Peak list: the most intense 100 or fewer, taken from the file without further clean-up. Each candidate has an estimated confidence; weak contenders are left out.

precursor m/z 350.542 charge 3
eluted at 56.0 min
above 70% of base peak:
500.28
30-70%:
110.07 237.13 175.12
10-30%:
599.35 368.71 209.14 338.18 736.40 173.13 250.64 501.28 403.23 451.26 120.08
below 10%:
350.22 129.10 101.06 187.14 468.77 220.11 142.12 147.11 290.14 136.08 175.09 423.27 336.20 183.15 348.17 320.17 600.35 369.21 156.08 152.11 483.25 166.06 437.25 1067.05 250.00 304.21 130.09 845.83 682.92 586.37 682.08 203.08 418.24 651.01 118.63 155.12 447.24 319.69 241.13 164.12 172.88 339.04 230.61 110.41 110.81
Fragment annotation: y1 +R (175.12), y2 +D (290.14), y3 +L (403.23), y4 +P (500.28), y4++ (250.64), y5 +V (599.35), y6 +H (736.40), y6++ (368.71), y7++ +V (418.24), y8++ +T (468.77), b4 (451.26), y4-NH3 (483.25), a2 (187.14), a4 (423.27), internal-VH-CO (209.14), internal-VH (237.13), internal-TVH-H2O (320.17), internal-VHV (336.20), internal-TVH (338.18), imm(H) (110.07), y6++ iso1 (369.21), y4 iso1 (501.28), y5 iso1 (600.35)
First choice: LTVHVPLDR
Confidence in the match: firm, 99%
Modified residues: none | Elemental formula: C47H80N14O13 | Calculated monoisotopic mass: 1048.6029 Da | Intensity explained: 70% | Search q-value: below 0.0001 | Organism: Marchantia polymorpha | Precursor neutral mass: 1048.604 Da

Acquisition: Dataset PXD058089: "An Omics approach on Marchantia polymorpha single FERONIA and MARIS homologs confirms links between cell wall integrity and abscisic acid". The sample derives from Marchantia polymorpha. The sample: run type: fraction series; material: thallus with rhizoids; pooled conditions: Tak-1, Tak-2, Mpfer-1, Mpmri-1; extract: strong cation exchange fractionation; fraction: SCX fraction 8. Protein digestion was performed with trypsin. MS2 spectra: HCD, acquired on Q Exactive Plus.